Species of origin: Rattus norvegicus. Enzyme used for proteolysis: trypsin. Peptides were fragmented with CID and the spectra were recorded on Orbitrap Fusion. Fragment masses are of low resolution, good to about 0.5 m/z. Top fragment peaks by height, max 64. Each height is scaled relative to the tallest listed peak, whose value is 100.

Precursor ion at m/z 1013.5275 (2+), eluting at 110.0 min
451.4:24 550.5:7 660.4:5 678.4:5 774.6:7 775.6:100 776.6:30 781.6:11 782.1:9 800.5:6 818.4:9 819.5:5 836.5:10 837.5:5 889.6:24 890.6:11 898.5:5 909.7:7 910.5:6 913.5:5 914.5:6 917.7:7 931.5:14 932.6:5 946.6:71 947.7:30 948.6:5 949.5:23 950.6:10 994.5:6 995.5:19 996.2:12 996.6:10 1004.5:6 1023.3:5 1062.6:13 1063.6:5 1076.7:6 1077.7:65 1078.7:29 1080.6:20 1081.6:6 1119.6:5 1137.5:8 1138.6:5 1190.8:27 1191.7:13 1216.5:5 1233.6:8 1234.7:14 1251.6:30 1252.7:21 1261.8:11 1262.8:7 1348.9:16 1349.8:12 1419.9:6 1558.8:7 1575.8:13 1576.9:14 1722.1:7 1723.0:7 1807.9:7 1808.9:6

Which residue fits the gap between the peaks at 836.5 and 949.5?
Subtraction gives 113.0, which matches the residue mass of leucine or isoleucine (L/I) (113.1).

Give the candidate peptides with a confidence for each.
1) FGDLSSASAIMGNPQVK(+304.21) | very strong

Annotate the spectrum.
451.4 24 y1
550.5 7 y2
660.4 5 ?
678.4 5 b7
774.6 7 ?
775.6 100 y4
776.6 30 y4+i
781.6 11 ?
782.1 9 ?
800.5 6 ?
818.4 9 b9-H2O
819.5 5 ?
836.5 10 b9
837.5 5 b9+i
889.6 24 y5
890.6 11 y5+i
898.5 5 ?
909.7 7 ?
910.5 6 ?
913.5 5 ?
914.5 6 ?
917.7 7 ?
931.5 14 b10-H2O
932.6 5 b10-H2O+i
946.6 71 y6
947.7 30 y6+i
948.6 5 ?
949.5 23 b10
950.6 10 b10+i
994.5 6 ?
995.5 19 ?
996.2 12 ?
996.6 10 ?
1004.5 6 parent-H2O²⁺
1023.3 5 ?
1062.6 13 b11-H2O
1063.6 5 ?
1076.7 6 ?
1077.7 65 y7
1078.7 29 y7+i
1080.6 20 b11
1081.6 6 b11+i
1119.6 5 b12-H2O
1137.5 8 b12
1138.6 5 b12+i
1190.8 27 y8
1191.7 13 y8+i
1216.5 5 ?
1233.6 8 b13-H2O
1234.7 14 b13-NH3
1251.6 30 b13
1252.7 21 b13+i
1261.8 11 y9
1262.8 7 y9+i
1348.9 16 y10
1349.8 12 y10+i
1419.9 6 y11
1558.8 7 b16-NH3
1575.8 13 b16
1576.9 14 y13-NH3
1722.1 7 ?
1723.0 7 ?
1807.9 7 ?
1808.9 6 ?

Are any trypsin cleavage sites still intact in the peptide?
No.

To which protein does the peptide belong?
Hemoglobin subunit beta-2 (P11517), residues 46 to 62.

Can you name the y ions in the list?
y1, y2, y4, y5, y6, y7, y8, y9, y10 and y11.

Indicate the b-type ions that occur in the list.
b7, b9, b10, b11, b12, b13 and b16.